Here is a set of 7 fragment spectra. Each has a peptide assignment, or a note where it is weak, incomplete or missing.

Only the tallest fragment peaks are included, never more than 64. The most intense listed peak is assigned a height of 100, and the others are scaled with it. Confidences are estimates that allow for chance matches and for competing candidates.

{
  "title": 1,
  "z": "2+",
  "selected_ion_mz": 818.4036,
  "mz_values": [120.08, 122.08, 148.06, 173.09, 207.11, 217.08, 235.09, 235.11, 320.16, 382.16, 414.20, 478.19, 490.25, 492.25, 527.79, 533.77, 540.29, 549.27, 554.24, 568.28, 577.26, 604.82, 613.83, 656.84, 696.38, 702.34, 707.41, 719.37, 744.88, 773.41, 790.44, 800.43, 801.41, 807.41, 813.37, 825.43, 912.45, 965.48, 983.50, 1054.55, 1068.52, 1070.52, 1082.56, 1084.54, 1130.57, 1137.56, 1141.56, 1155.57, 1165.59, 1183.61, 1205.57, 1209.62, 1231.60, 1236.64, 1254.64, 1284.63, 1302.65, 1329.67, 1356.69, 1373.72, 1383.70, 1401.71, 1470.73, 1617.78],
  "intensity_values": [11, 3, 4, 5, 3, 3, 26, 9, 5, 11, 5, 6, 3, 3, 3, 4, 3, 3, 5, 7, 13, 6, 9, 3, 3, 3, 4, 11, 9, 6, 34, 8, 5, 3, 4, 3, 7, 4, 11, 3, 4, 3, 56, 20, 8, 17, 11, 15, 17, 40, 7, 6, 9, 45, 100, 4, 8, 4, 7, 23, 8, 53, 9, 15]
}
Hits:
* LGPYHKESAVTAFSE (0.99)
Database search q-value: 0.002
Annotated peaks: F immonium = 120.08 | y1 = 148.06 | internal TA = 173.09 | internal FS-CO = 207.11 | y2-H2O = 217.08 | y2 = 235.09 | internal FS = 235.11 | internal TAF = 320.16 | y3 = 382.16 | b9²⁺ = 492.25 | a5 = 540.29 | y5 = 554.24 | b5 = 568.28 | b6 = 696.38 | b14²⁺ = 744.88 | b7-H2O = 807.41 | b7 = 825.43 | b8 = 912.45 | b9-H2O = 965.48 | b9 = 983.50 | y10 = 1068.52 | b10 = 1082.56 | b11-H2O = 1165.59 | b11 = 1183.61 | y11 = 1205.57 | b12-H2O = 1236.64 | b12 = 1254.64 | a13 = 1373.72 | b13-H2O = 1383.70 | b13 = 1401.71 | b14-H2O = 1470.73

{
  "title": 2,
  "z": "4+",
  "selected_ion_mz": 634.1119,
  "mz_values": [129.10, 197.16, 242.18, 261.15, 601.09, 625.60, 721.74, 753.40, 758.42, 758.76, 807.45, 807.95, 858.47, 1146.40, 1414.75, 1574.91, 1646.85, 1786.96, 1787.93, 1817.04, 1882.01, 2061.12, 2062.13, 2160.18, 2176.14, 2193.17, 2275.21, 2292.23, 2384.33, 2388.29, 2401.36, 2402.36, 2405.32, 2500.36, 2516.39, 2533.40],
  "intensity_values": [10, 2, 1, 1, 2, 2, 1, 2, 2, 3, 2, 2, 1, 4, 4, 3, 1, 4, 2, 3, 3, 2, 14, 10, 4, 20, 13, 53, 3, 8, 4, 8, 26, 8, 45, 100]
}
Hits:
* KIVMNMNKSTRAHYLKKTKKN (0.90)
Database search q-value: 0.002
Annotated peaks: b2 = 242.18 | y2 = 261.15 | b19³⁺ = 758.42 | b19³⁺+i = 758.76 | y13 = 1574.91 | b15 = 1787.93 | y15 = 1817.04 | y17 = 2062.13 | y18-NH3 = 2176.14 | y18 = 2193.17 | y19-NH3 = 2275.21 | y19 = 2292.23 | b20-NH3 = 2384.33 | y20-NH3 = 2388.29 | b20 = 2401.36 | b20+i = 2402.36 | y20 = 2405.32 | parent = 2533.40

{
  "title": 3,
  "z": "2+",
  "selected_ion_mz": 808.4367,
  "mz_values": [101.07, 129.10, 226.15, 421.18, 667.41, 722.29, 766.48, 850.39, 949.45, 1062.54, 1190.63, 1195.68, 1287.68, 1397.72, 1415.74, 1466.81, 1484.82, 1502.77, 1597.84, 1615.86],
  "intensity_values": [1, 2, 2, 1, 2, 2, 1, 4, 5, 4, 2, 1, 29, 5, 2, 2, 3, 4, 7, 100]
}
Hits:
* LSQPKIVKWDRDM (0.99)
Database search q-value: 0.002
Annotated peaks: Q immonium = 101.07 | y3 = 421.18 | b6 = 667.41 | y5 = 722.29 | b7 = 766.48 | y6 = 850.39 | y7 = 949.45 | y8 = 1062.54 | y9 = 1190.63 | b10 = 1195.68 | y10 = 1287.68 | y11 = 1415.74 | b12 = 1466.81 | y12 = 1502.77 | parent = 1615.86

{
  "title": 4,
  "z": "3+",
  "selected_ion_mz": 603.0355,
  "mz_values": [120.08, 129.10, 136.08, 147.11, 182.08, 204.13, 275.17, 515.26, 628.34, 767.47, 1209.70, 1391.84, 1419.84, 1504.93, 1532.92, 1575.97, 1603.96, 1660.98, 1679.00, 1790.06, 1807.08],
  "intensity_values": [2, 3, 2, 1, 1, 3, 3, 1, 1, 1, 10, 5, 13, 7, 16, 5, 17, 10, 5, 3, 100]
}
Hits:
* RGDSVIVVLRNPLIAGK (0.90)
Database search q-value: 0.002
Annotated peaks: y1-H2O = 129.10 | y1 = 147.11 | y2 = 204.13 | y3 = 275.17 | b5 = 515.26 | b6 = 628.34 | b11 = 1209.70 | a13 = 1391.84 | b13 = 1419.84 | a14 = 1504.93 | b14 = 1532.92 | y15-H2O = 1575.97 | b15 = 1603.96 | b16 = 1660.98 | parent = 1807.08

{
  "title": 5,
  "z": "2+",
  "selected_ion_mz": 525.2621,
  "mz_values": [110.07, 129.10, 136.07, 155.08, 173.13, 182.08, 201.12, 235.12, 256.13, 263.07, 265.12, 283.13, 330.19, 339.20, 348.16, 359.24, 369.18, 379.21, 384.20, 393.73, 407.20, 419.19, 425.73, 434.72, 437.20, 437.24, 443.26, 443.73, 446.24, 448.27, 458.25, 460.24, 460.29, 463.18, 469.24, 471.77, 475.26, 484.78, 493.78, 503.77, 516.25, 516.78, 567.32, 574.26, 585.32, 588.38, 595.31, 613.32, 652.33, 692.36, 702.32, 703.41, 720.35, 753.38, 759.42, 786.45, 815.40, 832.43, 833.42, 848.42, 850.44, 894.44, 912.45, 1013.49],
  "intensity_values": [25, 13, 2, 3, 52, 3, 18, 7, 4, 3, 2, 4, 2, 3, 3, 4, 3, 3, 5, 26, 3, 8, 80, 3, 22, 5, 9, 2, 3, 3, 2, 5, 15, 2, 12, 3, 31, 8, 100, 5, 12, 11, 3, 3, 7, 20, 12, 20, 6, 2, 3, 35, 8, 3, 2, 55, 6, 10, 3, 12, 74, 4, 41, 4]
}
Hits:
* HPIQHPGTY (0.99)
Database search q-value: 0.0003
Annotated peaks: H immonium = 110.07 | Y immonium = 136.07 | y1 = 182.08 | b2 = 235.12 | internal PGT = 256.13 | y2-H2O = 265.12 | y2 = 283.13 | b3-H2O = 330.19 | internal PIQ = 339.20 | internal IQH = 379.21 | b7²⁺ = 384.20 | y4-H2O = 419.19 | b8²⁺ = 434.72 | y4 = 437.20 | b4-H2O = 458.25 | parent-H2O²⁺ = 516.25 | y5 = 574.26 | a5 = 585.32 | b5-H2O = 595.31 | b5 = 613.32 | b6-H2O = 692.36 | y6 = 702.32 | y7 = 815.40 | y8-H2O = 894.44 | y8 = 912.45

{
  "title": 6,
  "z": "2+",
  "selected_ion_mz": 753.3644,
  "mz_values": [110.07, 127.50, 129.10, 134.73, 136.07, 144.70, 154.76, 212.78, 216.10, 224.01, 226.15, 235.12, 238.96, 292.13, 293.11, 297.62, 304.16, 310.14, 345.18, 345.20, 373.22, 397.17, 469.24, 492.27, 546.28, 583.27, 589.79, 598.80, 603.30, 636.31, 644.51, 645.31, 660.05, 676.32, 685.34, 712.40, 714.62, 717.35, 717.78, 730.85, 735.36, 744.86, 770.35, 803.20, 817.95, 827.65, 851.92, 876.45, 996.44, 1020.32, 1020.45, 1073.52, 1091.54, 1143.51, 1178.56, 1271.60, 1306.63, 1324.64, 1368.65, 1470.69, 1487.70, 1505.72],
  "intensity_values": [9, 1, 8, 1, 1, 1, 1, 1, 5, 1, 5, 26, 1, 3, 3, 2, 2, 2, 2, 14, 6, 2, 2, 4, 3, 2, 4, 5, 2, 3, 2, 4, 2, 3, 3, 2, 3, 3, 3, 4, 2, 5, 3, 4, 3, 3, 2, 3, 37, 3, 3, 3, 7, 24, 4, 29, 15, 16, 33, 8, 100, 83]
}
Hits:
* HPKFPEGGKMSQY (0.99)
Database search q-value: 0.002
Annotated peaks: H immonium = 110.07 | Y immonium = 136.07 | internal SQ = 216.10 | internal PK = 226.15 | b2 = 235.12 | y2-H2O = 292.13 | y2-NH3 = 293.11 | y2 = 310.14 | b3-H2O = 345.20 | internal PKF = 373.22 | y3 = 397.17 | internal PEGGK = 469.24 | b4-H2O = 492.27 | b10-H2O²⁺ = 546.28 | b11-H2O²⁺ = 589.79 | b11²⁺ = 598.80 | y11²⁺ = 636.31 | y12-NH3²⁺ = 676.32 | parent-NH3²⁺ = 744.86 | y7 = 770.35 | y9 = 996.44 | b10-H2O = 1091.54 | y10 = 1143.51 | b11-H2O = 1178.56 | y11 = 1271.60 | b12-H2O = 1306.63 | b12 = 1324.64 | y12 = 1368.65 | parent = 1505.72

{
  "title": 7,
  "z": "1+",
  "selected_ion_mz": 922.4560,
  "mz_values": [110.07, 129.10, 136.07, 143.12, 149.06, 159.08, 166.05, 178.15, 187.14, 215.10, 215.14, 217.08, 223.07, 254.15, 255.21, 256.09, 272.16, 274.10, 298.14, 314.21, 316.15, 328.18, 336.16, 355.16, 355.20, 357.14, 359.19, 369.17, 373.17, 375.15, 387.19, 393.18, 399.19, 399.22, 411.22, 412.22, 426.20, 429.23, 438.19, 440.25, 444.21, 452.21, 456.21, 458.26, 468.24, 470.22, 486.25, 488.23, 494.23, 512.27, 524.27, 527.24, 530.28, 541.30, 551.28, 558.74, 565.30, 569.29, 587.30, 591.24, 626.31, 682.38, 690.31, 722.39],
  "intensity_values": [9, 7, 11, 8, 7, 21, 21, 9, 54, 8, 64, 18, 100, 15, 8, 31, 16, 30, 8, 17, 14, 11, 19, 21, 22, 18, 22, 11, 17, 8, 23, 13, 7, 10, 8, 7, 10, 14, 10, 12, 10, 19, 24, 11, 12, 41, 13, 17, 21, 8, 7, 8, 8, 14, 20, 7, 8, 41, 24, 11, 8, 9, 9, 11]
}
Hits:
* TIVDTGIGM[Oxidation] (0.50)
* TLVDTGIGM[Oxidation] (0.50)
Annotated peaks for the first candidate: y2-CH4SO = 159.08 | y1 = 166.05 | a2 = 187.14 | internal VD = 215.10 | b2 = 215.14 | internal DT = 217.08 | y2 = 223.07 | internal DTG-H2O = 256.09 | y3-CH4SO = 272.16 | internal DTG = 274.10 | internal VDT-H2O = 298.14 | b3 = 314.21 | internal VDT = 316.15 | internal IVD = 328.18 | y3 = 336.16 | internal VDTG = 373.17 | internal DTGI = 387.19 | y4 = 393.18 | b4-H2O = 411.22 | b4 = 429.23 | y5 = 494.23 | b5-H2O = 512.27 | b5 = 530.28 | b6-H2O = 569.29 | b6 = 587.30 | y6-H2O = 591.24 | b7-H2O = 682.38 | y7-H2O = 690.31

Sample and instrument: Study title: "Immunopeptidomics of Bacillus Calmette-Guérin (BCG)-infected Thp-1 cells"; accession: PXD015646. No digest: the peptides were measured without adding a protease. The peptides were measured on Orbitrap Fusion Lumos.